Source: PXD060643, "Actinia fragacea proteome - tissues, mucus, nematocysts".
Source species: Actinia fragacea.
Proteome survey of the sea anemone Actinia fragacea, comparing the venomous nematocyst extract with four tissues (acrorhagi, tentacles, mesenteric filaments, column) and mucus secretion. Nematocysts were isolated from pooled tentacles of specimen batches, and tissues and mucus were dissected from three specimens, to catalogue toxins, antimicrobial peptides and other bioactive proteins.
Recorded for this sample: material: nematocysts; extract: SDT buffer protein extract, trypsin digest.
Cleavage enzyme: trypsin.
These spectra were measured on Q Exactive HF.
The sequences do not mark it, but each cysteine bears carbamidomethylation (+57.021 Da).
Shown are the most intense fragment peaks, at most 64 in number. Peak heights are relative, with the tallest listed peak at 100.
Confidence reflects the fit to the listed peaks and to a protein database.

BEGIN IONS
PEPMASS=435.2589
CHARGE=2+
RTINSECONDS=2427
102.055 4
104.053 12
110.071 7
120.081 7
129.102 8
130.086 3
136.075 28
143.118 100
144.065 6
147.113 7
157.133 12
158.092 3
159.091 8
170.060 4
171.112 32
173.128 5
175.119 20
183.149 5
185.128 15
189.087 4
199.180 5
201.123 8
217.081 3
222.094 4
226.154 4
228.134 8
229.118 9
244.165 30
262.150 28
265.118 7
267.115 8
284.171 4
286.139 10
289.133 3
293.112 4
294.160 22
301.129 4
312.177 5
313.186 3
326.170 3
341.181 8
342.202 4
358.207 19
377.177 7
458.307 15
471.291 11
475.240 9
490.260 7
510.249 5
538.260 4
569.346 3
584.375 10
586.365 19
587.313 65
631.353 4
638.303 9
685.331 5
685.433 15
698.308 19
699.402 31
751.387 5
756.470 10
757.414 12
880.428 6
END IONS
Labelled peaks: {"y1-H2O": 129.102, "y1-NH3": 130.086, "a2": 143.118, "y1": 147.113, "b2": 171.112, "y2-H2O": 226.154, "y2": 244.165, "b3": 286.139, "y3-NH3": 341.181, "int LDL": 342.202, "y3": 358.207, "y4": 471.291, "y5": 584.375, "y6": 699.402}
Interpretation: GLDLINPK
Certainty: 99%
Mods: none
Chemical formula: C39H68N10O12
Calculated mass: 868.5018 Da
Error: +1.6 ppm
Cleavages seen: 6 of 7
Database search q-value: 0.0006